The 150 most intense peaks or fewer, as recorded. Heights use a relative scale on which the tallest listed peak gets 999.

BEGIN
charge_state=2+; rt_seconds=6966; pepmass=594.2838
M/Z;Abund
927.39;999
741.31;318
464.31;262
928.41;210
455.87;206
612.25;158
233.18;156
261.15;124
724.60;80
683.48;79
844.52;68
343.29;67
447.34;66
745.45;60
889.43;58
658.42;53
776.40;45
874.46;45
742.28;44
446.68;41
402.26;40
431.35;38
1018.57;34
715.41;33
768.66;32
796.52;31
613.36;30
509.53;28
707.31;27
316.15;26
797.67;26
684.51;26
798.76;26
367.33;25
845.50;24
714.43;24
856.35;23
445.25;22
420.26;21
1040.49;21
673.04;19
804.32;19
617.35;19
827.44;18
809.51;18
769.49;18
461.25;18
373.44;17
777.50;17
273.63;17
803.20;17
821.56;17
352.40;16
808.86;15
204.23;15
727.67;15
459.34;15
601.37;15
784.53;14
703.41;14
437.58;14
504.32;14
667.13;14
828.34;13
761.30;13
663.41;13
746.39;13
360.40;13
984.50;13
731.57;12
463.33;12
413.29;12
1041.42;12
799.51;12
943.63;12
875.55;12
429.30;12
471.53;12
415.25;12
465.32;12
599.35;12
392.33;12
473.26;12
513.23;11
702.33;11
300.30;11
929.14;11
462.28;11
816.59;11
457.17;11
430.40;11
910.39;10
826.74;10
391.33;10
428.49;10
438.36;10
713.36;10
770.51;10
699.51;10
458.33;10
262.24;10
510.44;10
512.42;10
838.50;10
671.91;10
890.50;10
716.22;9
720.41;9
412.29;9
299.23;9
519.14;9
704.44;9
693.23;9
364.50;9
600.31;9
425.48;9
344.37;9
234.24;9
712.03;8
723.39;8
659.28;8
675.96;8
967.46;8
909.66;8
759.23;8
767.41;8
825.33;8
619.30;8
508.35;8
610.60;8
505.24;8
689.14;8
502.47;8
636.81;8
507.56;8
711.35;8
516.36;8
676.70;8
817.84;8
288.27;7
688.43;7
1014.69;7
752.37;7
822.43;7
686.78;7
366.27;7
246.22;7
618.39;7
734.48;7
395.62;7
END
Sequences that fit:
#1 FLWEMNYGK (99%)
Modifications: none | Formula: C57H78N12O14S | Precursor mass error: +4.1 ppm | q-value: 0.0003 | Neutral mass: 1186.553 Da | Order not fixed by the main ion series: Y7-K9
Peak labels:
a2 233.18
b2 261.15
y3 367.33
b3 447.34
y7²⁺ 464.31
y5 612.25
y5 M+1 613.36
b5 707.31
y6 741.31
y6 M+1 742.28
y7 927.39
y7 M+1 928.41
y8 1040.49

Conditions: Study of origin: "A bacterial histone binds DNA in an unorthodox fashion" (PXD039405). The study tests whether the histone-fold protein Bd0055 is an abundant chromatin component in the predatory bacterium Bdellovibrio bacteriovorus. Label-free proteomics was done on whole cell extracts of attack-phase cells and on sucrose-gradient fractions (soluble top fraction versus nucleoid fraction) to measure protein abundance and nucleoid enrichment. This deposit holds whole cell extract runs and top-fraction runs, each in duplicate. Experimental condition: organism: Bdellovibrio bacteriovorus; material: cells; extract: sucrose gradient top fraction (soluble cytosolic proteins); method: LTQ Orbitrap Velos, CID, 120 min stepped gradient. The digesting enzyme was trypsin. Ions fragmented via CID. MS2 resolution: low (0.5 m/z tolerance).